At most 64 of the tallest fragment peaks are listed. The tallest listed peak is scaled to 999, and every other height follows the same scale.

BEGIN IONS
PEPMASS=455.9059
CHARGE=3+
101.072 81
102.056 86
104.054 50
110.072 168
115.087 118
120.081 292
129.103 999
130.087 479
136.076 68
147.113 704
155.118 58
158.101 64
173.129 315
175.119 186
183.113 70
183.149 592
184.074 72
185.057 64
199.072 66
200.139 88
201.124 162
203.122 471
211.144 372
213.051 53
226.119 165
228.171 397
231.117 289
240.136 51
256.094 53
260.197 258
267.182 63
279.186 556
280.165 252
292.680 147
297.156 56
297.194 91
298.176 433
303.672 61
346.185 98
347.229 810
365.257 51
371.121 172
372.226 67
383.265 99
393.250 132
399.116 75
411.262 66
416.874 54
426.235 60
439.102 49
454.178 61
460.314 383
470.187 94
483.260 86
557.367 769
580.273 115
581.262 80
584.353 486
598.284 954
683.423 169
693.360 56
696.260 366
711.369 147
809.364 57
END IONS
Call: VKARHS(+79.97)M(+15.99)ISLK (confident)
PTMs: phosphorylation on S6 and oxidation on M7
Elemental formula: C55H101N18O18PS
Theoretical neutral mass: 1364.7000 Da
Precursor mass error: -3.0 ppm
Intensity explained: 33%
Bonds covered: 5 of 10
Neutral mass: 1364.696 Da
Peak labels:
104.054	M immonium
110.072	H immonium
129.103	y(1)-H2O
130.087	y(1)-NH3
147.113	y(1)
211.144	b(2)-NH3
228.171	b(2)
260.197	y(2)
347.229	y(3)
460.314	y(4)

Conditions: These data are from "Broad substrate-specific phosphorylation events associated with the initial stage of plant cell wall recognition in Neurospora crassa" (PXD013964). This one is from Neurospora crassa. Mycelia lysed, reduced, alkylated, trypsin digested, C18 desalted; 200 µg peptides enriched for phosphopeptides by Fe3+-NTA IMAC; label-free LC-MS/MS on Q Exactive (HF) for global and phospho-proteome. The sample: strain: FGSC 2489; genotype: wild type; medium: Vogel's salts, pre-grown on 2% sucrose; treatment: cellobiose; dose: 0.5%; time: 2 minute; extract: IMAC phosphopeptide enrichment.